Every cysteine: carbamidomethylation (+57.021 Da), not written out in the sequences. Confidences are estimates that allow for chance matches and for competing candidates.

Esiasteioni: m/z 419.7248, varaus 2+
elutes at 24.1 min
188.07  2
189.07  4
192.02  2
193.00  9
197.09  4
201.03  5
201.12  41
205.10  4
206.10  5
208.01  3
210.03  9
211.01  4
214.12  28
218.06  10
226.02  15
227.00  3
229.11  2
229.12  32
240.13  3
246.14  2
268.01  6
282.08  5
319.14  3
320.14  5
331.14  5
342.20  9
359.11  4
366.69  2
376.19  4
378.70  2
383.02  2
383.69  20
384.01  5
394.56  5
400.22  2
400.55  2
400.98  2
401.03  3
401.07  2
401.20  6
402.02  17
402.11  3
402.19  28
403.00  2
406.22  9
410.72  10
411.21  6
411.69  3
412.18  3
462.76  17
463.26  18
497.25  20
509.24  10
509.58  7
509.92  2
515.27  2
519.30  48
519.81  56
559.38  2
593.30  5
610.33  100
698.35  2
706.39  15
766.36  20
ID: DIINHLN
Confidence in the match: 0.75
Neutral mass: 837.435 Da
Labelled peaks:
188.07  2 (unassigned)
189.07  4 (unassigned)
192.02  2 (unassigned)
193.00  9 (unassigned)
197.09  4 (unassigned)
201.03  5 (unassigned)
201.12  41 (a2)
205.10  4 (unassigned)
206.10  5 (unassigned)
208.01  3 (unassigned)
210.03  9 (unassigned)
211.01  4 (unassigned)
214.12  28 (unassigned)
218.06  10 (unassigned)
226.02  15 (unassigned)
227.00  3 (unassigned)
229.11  2 (unassigned)
229.12  32 (b2)
240.13  3 (unassigned)
246.14  2 (y2)
268.01  6 (unassigned)
282.08  5 (unassigned)
319.14  3 (unassigned)
320.14  5 (unassigned)
331.14  5 (unassigned)
342.20  9 (b3)
359.11  4 (unassigned)
366.69  2 (unassigned)
376.19  4 (unassigned)
378.70  2 (unassigned)
383.02  2 (unassigned)
383.69  20 (unassigned)
384.01  5 (unassigned)
394.56  5 (unassigned)
400.22  2 (unassigned)
400.55  2 (unassigned)
400.98  2 (unassigned)
401.03  3 (unassigned)
401.07  2 (unassigned)
401.20  6 (unassigned)
402.02  17 (unassigned)
402.11  3 (unassigned)
402.19  28 (unassigned)
403.00  2 (unassigned)
406.22  9 (unassigned)
410.72  10 (prec-H2O(2+))
411.21  6 (prec-NH3(2+))
411.69  3 (unassigned)
412.18  3 (unassigned)
462.76  17 (unassigned)
463.26  18 (unassigned)
497.25  20 (y4)
509.24  10 (unassigned)
509.58  7 (unassigned)
509.92  2 (unassigned)
515.27  2 (unassigned)
519.30  48 (unassigned)
519.81  56 (unassigned)
559.38  2 (unassigned)
593.30  5 (b5)
610.33  100 (y5)
698.35  2 (unassigned)
706.39  15 (b6)
766.36  20 (unassigned)

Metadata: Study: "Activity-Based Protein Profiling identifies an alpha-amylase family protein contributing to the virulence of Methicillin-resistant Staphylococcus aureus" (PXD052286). This sample is of Staphylococcus aureus origin. Digestion protease: trypsin. MS instrument: LTQ Orbitrap | fragmentation: CID.